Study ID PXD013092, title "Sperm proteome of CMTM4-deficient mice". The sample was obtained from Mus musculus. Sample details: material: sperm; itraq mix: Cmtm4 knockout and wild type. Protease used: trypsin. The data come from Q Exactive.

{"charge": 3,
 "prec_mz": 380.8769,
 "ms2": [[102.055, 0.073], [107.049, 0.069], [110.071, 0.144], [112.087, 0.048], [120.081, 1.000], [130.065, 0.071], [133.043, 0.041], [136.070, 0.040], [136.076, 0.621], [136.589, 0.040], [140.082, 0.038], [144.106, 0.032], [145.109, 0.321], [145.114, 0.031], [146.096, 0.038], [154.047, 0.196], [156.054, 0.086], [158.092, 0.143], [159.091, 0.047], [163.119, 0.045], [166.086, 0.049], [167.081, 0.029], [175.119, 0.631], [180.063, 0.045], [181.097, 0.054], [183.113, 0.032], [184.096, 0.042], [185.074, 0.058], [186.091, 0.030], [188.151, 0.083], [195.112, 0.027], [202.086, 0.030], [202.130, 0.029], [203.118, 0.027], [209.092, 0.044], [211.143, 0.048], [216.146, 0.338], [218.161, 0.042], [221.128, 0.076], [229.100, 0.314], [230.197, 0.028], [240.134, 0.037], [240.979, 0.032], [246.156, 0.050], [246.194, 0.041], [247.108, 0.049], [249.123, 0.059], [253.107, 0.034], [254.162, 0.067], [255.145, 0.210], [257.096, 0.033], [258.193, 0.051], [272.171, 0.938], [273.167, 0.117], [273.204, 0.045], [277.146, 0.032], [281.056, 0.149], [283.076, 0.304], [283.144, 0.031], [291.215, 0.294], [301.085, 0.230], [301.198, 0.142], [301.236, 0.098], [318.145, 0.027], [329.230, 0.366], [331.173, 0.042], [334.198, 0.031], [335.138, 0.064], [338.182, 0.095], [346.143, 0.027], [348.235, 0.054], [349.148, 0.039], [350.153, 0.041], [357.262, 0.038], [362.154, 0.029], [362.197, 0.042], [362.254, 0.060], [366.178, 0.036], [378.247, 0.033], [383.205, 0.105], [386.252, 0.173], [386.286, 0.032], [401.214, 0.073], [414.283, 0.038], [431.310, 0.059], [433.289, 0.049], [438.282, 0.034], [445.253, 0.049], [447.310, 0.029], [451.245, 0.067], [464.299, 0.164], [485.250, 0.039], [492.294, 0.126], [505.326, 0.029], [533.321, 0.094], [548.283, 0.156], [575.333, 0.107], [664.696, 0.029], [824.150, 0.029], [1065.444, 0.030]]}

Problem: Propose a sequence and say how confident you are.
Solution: [iTRAQ4plex]-ALYTFEPR (99%)

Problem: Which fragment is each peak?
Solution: 175.119: y1 +R | 272.171: y2 +P | 136.589: y2 2+ | 401.214: y3 +E | 548.283: y4 +F | 216.146: b1 +[iTRAQ4plex]-A | 329.230: b2 +L | 492.294: b3 +Y | 158.092: y1-NH3 | 254.162: y2-H2O | 255.145: y2-NH3 | 383.205: y3-H2O | 575.333: b4-H2O | 188.151: a1 | 301.236: a2 | 464.299: a3 | 221.128: internal TF-CO | 249.123: internal TF | 102.055: imm E | 112.087: imm R-NH3 | 120.081: imm F | 136.076: imm Y | 145.109: tag ion

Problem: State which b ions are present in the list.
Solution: b1, b2 and b3.